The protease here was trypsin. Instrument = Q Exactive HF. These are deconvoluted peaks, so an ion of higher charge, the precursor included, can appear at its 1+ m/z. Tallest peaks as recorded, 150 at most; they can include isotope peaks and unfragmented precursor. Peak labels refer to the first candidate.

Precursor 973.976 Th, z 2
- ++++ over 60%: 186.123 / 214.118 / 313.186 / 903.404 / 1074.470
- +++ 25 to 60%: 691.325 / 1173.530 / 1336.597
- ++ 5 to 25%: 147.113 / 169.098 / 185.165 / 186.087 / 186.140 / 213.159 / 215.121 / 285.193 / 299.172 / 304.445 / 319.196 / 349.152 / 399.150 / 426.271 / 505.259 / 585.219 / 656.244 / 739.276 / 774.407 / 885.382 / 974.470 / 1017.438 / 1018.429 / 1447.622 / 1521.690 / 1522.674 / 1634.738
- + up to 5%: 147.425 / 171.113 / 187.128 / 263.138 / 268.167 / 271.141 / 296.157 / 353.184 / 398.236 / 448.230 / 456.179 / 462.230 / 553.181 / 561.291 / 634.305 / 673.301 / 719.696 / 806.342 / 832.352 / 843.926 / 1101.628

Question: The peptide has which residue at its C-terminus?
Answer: Lysine (K).

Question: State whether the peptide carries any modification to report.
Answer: No.

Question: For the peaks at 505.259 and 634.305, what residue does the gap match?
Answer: Observed difference: 129.046. Matching residue: glutamate (E). Residue mass: 129.043.

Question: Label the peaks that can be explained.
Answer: 147.113 is y1 +K | 319.196 is y3 +AT | 505.259 is y5 +GE | 634.305 is y6 +E | 691.325 is y7 +G | 806.342 is y8 +D | 903.404 is y9 +P | 1017.438 is y10 +N | 1074.470 is y11 +G | 1173.530 is y12 +V | 1336.597 is y13 +Y | 1521.690 is y15 +GQ | 1634.738 is y16 +L | 214.118 is b2 +NV | 313.186 is b3 +V | 426.271 is b4 +L | 774.407 is b7 +GQY | 885.382 is y9-H2O | 1447.622 is y14-NH3 | 296.157 is b3-NH3 | 186.123 is a2 | 285.193 is a3 | 171.113 is internal-LG | 185.165 is internal-VL-CO | 186.087 is internal-GQ | 213.159 is internal-VL | 263.138 is internal-YV | 271.141 is internal-VGN | 299.172 is internal-LGQ | 349.152 is internal-GQY | 398.236 is internal-VLGQ | 399.150 is internal-PDGE | 462.230 is internal-LGQY | 187.128 is a2 isotope | 215.121 is b2 isotope

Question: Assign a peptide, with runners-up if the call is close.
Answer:
1. NVVLGQYVGNPDGEGEATK (confidence 0.99)

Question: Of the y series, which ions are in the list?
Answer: y1, y3, y5, y6, y7, y8, y9, y10, y11, y12, y13, y15 and y16.

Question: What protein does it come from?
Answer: Glucose-6-phosphate 1-dehydrogenase (G6PD, P11413), residues 302 to 320.

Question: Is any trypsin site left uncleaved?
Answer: Zero.

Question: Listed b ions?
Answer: b2, b3, b4 and b7.